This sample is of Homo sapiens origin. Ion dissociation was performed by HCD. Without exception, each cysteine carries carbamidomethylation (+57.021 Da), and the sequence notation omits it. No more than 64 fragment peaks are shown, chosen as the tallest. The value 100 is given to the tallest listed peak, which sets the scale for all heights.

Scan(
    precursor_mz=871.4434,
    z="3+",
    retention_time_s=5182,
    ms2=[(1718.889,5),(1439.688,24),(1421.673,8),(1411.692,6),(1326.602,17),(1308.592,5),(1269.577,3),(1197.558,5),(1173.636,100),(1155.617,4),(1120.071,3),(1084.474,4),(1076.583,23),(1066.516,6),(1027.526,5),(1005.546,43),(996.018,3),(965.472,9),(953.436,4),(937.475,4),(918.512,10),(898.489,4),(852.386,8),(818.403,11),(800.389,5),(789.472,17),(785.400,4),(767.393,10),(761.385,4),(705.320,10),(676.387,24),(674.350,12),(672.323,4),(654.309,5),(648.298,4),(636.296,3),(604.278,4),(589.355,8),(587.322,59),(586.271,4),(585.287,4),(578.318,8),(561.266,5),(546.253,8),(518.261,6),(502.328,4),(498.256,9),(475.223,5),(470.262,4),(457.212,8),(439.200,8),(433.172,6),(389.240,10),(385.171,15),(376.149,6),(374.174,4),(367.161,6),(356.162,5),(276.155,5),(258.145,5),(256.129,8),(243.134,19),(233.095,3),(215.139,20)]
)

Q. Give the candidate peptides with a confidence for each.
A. {"ELMTFGSKPYDGIPASEISSILEK": "very strong, 99%"}

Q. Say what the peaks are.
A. a2 (215.139); internal MT (233.095); b2 (243.134); internal PAS (256.129); y2-H2O (258.145); y2 (276.155); b3-H2O (356.162); b3 (374.174); internal PYD (376.149); internal PASE (385.171); y3 (389.240); internal PYDG (433.172); b4-H2O (457.212); b4 (475.223); internal PASEI (498.256); y4 (502.328); internal PYDGI (546.253); y11-H2O(2+) (578.318); internal PASEIS (585.287); y11(2+) (587.322); y5 (589.355); b5-H2O (604.278); y6 (676.387); y7 (789.472); y8 (918.512); y19(2+) (996.018); y9 (1005.546); y10 (1076.583); y21(2+) (1120.071); y11-H2O (1155.617); y11 (1173.636); b11 (1269.577); b12-H2O (1308.592); b12 (1326.602); a13 (1411.692); b13-H2O (1421.673); b13 (1439.688); y16 (1718.889)